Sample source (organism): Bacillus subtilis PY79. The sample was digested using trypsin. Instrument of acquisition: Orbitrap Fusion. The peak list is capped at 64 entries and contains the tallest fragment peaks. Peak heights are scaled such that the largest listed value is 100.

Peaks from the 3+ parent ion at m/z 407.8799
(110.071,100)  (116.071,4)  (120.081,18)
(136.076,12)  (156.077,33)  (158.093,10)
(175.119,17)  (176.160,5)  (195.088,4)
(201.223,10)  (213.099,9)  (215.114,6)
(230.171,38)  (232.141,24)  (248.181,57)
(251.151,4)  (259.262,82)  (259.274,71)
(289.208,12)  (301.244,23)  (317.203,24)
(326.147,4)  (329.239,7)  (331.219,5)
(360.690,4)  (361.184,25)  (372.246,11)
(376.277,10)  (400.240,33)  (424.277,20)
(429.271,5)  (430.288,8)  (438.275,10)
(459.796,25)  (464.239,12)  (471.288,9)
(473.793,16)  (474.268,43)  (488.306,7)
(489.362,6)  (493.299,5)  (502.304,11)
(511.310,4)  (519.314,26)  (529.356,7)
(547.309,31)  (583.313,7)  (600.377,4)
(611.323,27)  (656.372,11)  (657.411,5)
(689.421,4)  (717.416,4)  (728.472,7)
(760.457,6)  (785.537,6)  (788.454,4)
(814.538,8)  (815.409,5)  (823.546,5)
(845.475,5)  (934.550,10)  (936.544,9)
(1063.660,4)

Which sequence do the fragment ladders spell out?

The precursor at m/z 407.8799, charge 3+, has a neutral mass of 1220.618 Da.

y series (read from the C-terminus; start 19.018, water plus a proton):
y1 175.119: +156.101 = R
y2 232.141: +57.022 = G
y3 361.184: +129.043 = E
y4 474.268: +113.084 = L/I
y5 611.323: +137.055 = H
MH+ exceeds the last y ion by 610.30, corresponding to residues left unassigned

The b series is read from the N-terminus and starts from a proton (1.007):
b1 317.203: +316.196 = S with the terminal +229.16
b2 464.239: +147.036 = M(+15.99)

Given the precursor mass, the b ion at 464.239 and the y ion at 611.323 break bonds that are 147.07 apart: F

The peptide in the match is [TMT6plex]-SM[Oxidation]FHLEGR, at 1220.617 Da by calculation. The steps do not tell L from I, so the letters chosen there are not shown by the ladders.

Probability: 0.99
What each peak is: 110.071 = imm(H), 120.081 = imm(F), 158.093 = y1-NH3, 175.119 = y1, 215.114 = y2-NH3, 230.171 = whole tag, 232.141 = y2, 289.208 = a1, 317.203 = b1, 361.184 = y3, 400.240 = b2-CH4SO, 464.239 = b2, 474.268 = y4, 547.309 = b3-CH4SO, 583.313 = a3, 611.323 = y5